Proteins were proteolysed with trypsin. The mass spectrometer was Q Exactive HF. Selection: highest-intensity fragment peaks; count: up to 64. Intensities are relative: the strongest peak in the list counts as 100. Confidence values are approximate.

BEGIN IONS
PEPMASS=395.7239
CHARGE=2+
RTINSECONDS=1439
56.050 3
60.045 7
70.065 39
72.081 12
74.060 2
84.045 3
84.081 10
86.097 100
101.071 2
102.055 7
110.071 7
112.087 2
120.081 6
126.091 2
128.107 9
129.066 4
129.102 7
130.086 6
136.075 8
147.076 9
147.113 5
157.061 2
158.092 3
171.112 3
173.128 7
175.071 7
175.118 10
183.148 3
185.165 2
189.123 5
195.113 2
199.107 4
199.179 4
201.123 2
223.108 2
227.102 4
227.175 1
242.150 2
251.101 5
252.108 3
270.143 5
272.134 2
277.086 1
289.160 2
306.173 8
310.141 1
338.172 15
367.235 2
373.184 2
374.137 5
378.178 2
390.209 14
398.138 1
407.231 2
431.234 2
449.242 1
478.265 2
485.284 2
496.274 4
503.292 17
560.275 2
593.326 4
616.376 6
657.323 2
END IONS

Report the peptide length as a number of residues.
7 residues in total.

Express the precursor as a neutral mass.
789.433 Da; that is (m/z − 1.00728) times 2.

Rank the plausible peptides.
SSLLTNR, almost certain, 99%

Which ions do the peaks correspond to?
175.118 → y1+
289.160 → y2+
390.209 → y3+
503.292 → y4+
616.376 → y5+
175.071 → b2+
158.092 → y1-NH3+
272.134 → y2-NH3+
373.184 → y3-NH3+
485.284 → y4-H2O+
157.061 → b2-H2O+
270.143 → b3-H2O+
60.045 → a1+
147.076 → a2+
173.128 → internal-SL-CO
199.179 → internal-LL-CO
201.123 → internal-SL
227.175 → internal-LL
74.060 → imm T
86.097 → imm L/I
112.087 → imm R-NH3

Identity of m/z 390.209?
At m/z 390.209: y3+, corresponding to the last 3 residues (TNR), charge 1+.

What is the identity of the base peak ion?
m/z 86.097 corresponds to imm L/I, i.e. the immonium ion of leucine or isoleucine.

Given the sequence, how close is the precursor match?
By calculation the m/z is 395.7245, which means an error of -1.5 ppm.